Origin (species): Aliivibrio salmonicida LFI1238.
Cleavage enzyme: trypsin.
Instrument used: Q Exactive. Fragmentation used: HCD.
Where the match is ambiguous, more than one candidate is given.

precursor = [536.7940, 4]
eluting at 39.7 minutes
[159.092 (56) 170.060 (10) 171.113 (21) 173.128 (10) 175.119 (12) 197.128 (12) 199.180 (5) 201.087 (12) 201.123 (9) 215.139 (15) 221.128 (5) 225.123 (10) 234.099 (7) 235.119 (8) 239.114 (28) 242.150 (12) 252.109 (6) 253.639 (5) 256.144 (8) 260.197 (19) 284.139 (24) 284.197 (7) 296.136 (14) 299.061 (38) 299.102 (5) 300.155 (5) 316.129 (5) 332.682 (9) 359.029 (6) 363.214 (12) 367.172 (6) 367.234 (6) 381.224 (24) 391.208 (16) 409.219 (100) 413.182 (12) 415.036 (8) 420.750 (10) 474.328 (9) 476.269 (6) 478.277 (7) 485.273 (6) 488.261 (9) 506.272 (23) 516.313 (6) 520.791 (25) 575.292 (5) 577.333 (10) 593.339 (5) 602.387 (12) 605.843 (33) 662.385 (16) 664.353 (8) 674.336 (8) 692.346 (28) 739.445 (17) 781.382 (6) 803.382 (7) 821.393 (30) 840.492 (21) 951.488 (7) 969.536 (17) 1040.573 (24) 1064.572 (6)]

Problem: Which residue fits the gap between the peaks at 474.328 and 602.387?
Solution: The peaks are 128.059 apart, matching glutamine (Q) with residue mass 128.059.

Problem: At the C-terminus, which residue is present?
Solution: It is lysine (K).

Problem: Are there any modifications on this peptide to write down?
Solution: No, there is none to report.

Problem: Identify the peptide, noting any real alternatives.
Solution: HTGLPWELGLAETHQTLLK - 0.99

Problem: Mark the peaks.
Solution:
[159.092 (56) [imm W] 170.060 (10) [?] 171.113 (21) [int(GL)] 173.128 (10) [?] 175.119 (12) [?] 197.128 (12) [int(TL-H2O)] 199.180 (5) [?] 201.087 (12) [int(AE)] 201.123 (9) [?] 215.139 (15) [int(TL)] 221.128 (5) [?] 225.123 (10) [?] 234.099 (7) [?] 235.119 (8) [?] 239.114 (28) [b2] 242.150 (12) [int(GLA)] 252.109 (6) [?] 253.639 (5) [b5++] 256.144 (8) [int(PW-CO)] 260.197 (19) [y2] 284.139 (24) [int(PW)] 284.197 (7) [int(LGL)] 296.136 (14) [b3] 299.061 (38) [?] 299.102 (5) [?] 300.155 (5) [int(ELG)] 316.129 (5) [int(WE)] 332.682 (9) [?] 359.029 (6) [?] 363.214 (12) [?] 367.172 (6) [int(THQ)] 367.234 (6) [?] 381.224 (24) [a4] 391.208 (16) [b4-H2O] 409.219 (100) [b4] 413.182 (12) [int(PWE)] 415.036 (8) [?] 420.750 (10) [y7++] 474.328 (9) [y4] 476.269 (6) [y8-H2O++] 478.277 (7) [a5] 485.273 (6) [y8++] 488.261 (9) [b5-H2O] 506.272 (23) [b5] 516.313 (6) [?] 520.791 (25) [y9++] 575.292 (5) [?] 577.333 (10) [y10++] 593.339 (5) [?] 602.387 (12) [y5] 605.843 (33) [y11++] 662.385 (16) [y12++] 664.353 (8) [a6] 674.336 (8) [b6-H2O] 692.346 (28) [b6] 739.445 (17) [y6] 781.382 (6) [?] 803.382 (7) [b7-H2O] 821.393 (30) [b7] 840.492 (21) [y7] 951.488 (7) [?] 969.536 (17) [y8] 1040.573 (24) [y9] 1064.572 (6) [?]]

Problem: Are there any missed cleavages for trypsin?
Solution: No missed sites.

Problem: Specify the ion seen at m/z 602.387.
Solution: Ion y5 is the peak at m/z 602.387: the last 5 residues (QTLLK), charge 1+.

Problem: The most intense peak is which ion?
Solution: m/z 409.219: b4, the first 4 residues (HTGL), charge 1+.

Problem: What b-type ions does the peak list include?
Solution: b2, b3, b4, b5, b6 and b7.